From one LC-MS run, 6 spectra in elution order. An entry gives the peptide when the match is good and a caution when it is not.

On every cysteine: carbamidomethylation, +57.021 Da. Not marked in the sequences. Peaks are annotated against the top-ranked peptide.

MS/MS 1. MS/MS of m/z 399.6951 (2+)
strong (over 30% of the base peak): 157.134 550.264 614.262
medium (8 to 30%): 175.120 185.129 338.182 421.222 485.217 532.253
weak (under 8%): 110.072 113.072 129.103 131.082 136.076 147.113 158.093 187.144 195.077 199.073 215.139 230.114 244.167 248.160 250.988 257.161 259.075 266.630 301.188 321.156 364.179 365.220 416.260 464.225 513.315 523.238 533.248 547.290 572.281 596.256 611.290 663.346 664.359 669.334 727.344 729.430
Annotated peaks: y1+ +R (175.120); y2+ +Y (338.182); y3+ +M[+15.9949] (485.217); y4+ +E (614.262); y5+ +I (727.344); y5++ (364.179); b2+ +AI (185.129); y1-NH3+ (158.093); y2-NH3+ (321.156); y3-CH4SO+ (421.222); y4-CH4SO+ (550.264); y4-H2O+ (596.256); y5-CH4SO+ (663.346); a2+ (157.134); Imm-Y (136.076)
What it could be:
- AIEM[+15.9949]YR (0.75)
- ALEM[+15.9949]YR (0.25)
Mass alone cannot separate the I and L versions.

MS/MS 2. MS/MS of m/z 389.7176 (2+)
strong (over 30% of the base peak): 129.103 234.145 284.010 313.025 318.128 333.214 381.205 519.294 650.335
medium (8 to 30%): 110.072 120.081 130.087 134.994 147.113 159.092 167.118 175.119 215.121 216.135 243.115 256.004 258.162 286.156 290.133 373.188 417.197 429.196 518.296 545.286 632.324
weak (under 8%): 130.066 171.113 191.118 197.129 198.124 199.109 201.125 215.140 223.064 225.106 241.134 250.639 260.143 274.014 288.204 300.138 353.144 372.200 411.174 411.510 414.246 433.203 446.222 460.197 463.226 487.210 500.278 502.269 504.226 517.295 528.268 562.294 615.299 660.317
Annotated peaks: y1+ +K (147.113); y2+ +S (234.145); y3+ +V (333.214); y4+ +W (519.294); y5+ +M (650.335); b2+ +KM (260.143); b3+ +W (446.222); b4+ +V (545.286); b5+ +S (632.324); y1-H2O+ (129.103); y1-NH3+ (130.087); y2-H2O+ (216.135); y4-NH3+ (502.269); b2-NH3+ (243.115); b3-NH3+ (429.196); b4-NH3+ (528.268); b5-NH3+ (615.299); a4+ (517.295); parent-NH3++ (381.205); internal WV-CO (258.162); internal WV (286.156); internal MW-CO (290.133); internal MW (318.128); internal WVS (373.188); internal MWV (417.197); internal MWVS (504.226); Imm-W (159.092)
What it could be:
- KMWVSK (0.98)
Mods: none

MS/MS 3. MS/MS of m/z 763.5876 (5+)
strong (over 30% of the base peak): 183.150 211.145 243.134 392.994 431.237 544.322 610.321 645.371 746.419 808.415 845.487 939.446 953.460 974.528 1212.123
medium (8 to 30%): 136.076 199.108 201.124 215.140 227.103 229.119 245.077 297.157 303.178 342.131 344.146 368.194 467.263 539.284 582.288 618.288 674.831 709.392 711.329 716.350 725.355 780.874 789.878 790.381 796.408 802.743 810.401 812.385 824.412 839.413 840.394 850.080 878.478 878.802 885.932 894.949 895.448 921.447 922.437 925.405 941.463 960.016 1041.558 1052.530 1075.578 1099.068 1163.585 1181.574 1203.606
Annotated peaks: y2+ +QR (303.178); y3+ +Q (431.237); y4+ +L (544.322); y5+ +T (645.371); y6+ +T (746.419); y7+ +V (845.487); y8+ +E (974.528); y9+ +T (1075.578); y16++ (960.016); y17++ +Y (1041.558); y18++ +D (1099.068); y19++ +E (1163.585); y20++ +P (1212.123); y20+++ (808.415); b2+ +IE (243.134); b5+ +PAQ (539.284); b6+ +A (610.321); b7+ +V (709.392); b8+ +D (824.412); b9+ +E (953.460); b10+ +V (1052.530); b11+ +E (1181.574); y20-NH3++ (1203.606); a2+ (215.140); internal PL-CO (183.150); internal EP-CO (199.108); internal VT (201.124); internal PL (211.145); internal EP (227.103); internal EV (229.119); internal DE (245.077); internal PAQ (297.157); internal PED (342.131); internal VDE (344.146); internal PAQA (368.194); internal PAQAV (467.263); internal PAQAVD (582.288); Imm-Y (136.076)
What it could be:
- IEPAQAVDEVEPLPEDYYTRPVNLTEVTTLQQR (0.99)
Mods: none

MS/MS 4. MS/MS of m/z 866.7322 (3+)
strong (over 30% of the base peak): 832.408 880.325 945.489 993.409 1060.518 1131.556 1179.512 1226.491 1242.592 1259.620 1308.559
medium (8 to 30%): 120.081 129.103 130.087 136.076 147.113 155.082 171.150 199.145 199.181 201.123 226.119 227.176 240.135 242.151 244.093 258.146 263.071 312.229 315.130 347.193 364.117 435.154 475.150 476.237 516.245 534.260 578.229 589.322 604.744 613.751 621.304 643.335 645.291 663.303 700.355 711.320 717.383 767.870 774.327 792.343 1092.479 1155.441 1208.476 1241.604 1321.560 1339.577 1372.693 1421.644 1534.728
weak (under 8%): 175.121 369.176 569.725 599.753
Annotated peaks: y1+ +K (147.113); y3+ +AE (347.193); y4+ +E (476.237); y5+ +L (589.322); y6+ +Q (717.383); y7+ +D (832.408); y8+ +I (945.489); y9+ +D (1060.518); y10+ +A (1131.556); y11+ +Q (1259.620); y12+ +L (1372.693); b2+ +EK (258.146); b4+ +EF (534.260); b5+ +E (663.303); b6+ +E (792.343); b9++ +TM[+15.9949]D (578.229); b10+ +A (1226.491); b10++ (613.751); b11+ +L (1339.577); y1-H2O+ (129.103); y1-NH3+ (130.087); y6-NH3+ (700.355); y11-H2O+ (1241.604); y11-NH3+ (1242.592); y11-H2O++ (621.304); b2-H2O+ (240.135); b3-H2O+ (369.176); b4-H2O+ (516.245); b5-H2O+ (645.291); b6-H2O+ (774.327); b10-H2O+ (1208.476); b10-H2O++ (604.744); b11-H2O+ (1321.560); internal LQ (242.151); internal DQ (244.093); internal M[+15.9949]D (263.071); internal QAD (315.130); internal TM[+15.9949]D (364.117); internal TM[+15.9949]DA (435.154); Imm-F (120.081)
What it could be:
- EKEFEETM[+15.9949]DALQADIDQLEAEK (0.99)
Mods: oxidation on M8

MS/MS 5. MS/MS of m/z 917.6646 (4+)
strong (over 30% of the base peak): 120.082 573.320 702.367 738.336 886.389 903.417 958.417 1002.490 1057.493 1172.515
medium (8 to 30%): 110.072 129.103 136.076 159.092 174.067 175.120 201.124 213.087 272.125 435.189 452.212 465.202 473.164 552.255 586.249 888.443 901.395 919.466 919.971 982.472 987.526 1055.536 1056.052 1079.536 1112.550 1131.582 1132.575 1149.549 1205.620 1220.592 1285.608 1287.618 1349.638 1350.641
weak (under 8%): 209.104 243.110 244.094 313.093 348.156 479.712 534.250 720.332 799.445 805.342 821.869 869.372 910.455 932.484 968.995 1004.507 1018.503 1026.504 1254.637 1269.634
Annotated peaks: y1+ +R (175.120); y5+ (573.320); y6+ +E (702.367); y11+ (1350.641); b2+ +HA (209.104); b6+ (552.255); b7+ +W (738.336); b8+ +Y (901.395); b9+ +G (958.417); b9++ (479.712); b10+ +V (1057.493); b11+ +D (1172.515); b12+ +I (1285.608); b15++ +NNE (821.869); y9-H2O+ (1132.575); b6-H2O+ (534.250); b7-H2O+ (720.332); internal QGG (243.110); internal NE (244.094); internal GVD (272.125); internal FEA (348.156); internal YGVD (435.189); internal NNED (473.164); Imm-H (110.072); Imm-F (120.082); Imm-Y (136.076); Imm-W (159.092)
What it could be:
- HAQGGTWYGVDINNEDIADNFEAFVW[+15.9949]EPAMVR (0.85)
- HAQGGTWYGVDINNEDIADNFEAFVWEPAM[+15.9949]VR (0.05)
Same sequence; the site is what is uncertain.
Mods: oxidation on W26

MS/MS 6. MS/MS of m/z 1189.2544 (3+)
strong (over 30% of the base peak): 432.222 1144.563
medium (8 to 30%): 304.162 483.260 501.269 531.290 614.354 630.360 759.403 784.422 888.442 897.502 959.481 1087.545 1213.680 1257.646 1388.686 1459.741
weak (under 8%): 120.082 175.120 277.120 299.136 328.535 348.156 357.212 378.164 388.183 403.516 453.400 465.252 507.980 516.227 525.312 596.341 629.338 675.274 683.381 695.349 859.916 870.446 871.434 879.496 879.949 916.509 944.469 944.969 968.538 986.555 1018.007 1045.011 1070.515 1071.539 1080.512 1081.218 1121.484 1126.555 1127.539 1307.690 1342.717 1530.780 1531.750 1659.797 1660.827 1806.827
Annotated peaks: y1+ +R (175.120); y2+ +E (304.162); y3+ +Q (432.222); y4+ +V (531.290); y5+ +V (630.360); y6+ +E (759.403); y7+ +E (888.442); y8+ +A (959.481); y9+ +Q (1087.545); y10+ +G (1144.563); y11+ +L (1257.646); y12+ +M (1388.686); y13+ +A (1459.741); y14+ +A (1530.780); y15+ +E (1659.797); b5+ (388.183); b6+ +I (501.269); b7+ +L (614.354); b11+ (986.555); b13+ +NL (1213.680); b14+ +E (1342.717); y9-NH3+ (1070.515); y10-H2O+ (1126.555); y10-NH3+ (1127.539); b6-H2O+ (483.260); b7-H2O+ (596.341); b8-H2O+ (683.381); b9-H2O+ (784.422); b10-H2O+ (897.502); b11-H2O+ (968.538); internal FE (277.120); internal FEA (348.156); internal ETF (378.164); Imm-F (120.082)
What it could be:
- ASGATILSTLANLEGEETFEAAMLGQAEEVVQER with an M+1 precursor (0.90)
Mods: none

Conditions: Origin (species): Homo sapiens. The proteins had been digested by trypsin. Frag. method: HCD.